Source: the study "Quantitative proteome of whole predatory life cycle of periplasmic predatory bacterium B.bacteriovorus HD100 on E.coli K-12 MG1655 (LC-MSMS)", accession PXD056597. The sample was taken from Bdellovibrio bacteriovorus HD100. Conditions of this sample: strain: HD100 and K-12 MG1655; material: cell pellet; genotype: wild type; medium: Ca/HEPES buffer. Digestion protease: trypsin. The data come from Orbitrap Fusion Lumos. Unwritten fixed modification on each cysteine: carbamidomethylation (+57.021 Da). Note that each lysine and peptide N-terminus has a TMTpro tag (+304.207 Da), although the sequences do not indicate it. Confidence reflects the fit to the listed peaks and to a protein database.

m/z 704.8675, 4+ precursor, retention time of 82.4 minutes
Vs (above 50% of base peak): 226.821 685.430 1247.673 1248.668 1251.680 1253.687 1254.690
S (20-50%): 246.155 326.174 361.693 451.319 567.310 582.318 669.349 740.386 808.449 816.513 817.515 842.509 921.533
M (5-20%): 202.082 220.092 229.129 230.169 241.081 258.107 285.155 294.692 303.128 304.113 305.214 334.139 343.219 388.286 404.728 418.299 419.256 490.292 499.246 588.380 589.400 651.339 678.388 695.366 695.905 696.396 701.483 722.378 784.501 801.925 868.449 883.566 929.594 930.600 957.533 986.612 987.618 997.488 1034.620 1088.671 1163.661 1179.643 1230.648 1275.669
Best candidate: NYSAQEAFDMGMVNAVVPHK, 0.99
PTMs: only the fixed ones; Chemical formula: C112[13C]14H196N28[15N]4O36S2; Error: +4.5 ppm; Bond coverage: 12 of 19; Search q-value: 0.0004; Protein match: 1,4-dihydroxy-2-naphthoyl-CoA synthase (menB, Q6MHP8); Protein's organism: Bdellovibrio bacteriovorus; Neutral mass: 2815.441 Da
Peak annotations: int. VNA at 285.155, y(2) 2+ at 294.692, whole tag at 305.214, int. AFD at 334.139, y(3) 2+ at 343.219, b(1) at 419.256, y(1) at 451.319, b(2) at 582.318, y(2) at 588.380, b(3)-H2O at 651.339, b(3) at 669.349, y(10) 2+ at 678.388, y(3) at 685.430, b(4)-H2O at 722.378, b(4) at 740.386, y(4) at 784.501, b(5) at 868.449, y(5) at 883.566, b(6) at 997.488
Probable second peptide in the scan: FDQLLLEAR [z=2] - y(2) at 246.155, b(2) at 567.310, b(3) at 695.366, b(4) at 808.449, y(7) at 842.509, b(5) at 921.533, y(8) at 957.533, b(6) at 1034.620, b(7) at 1163.661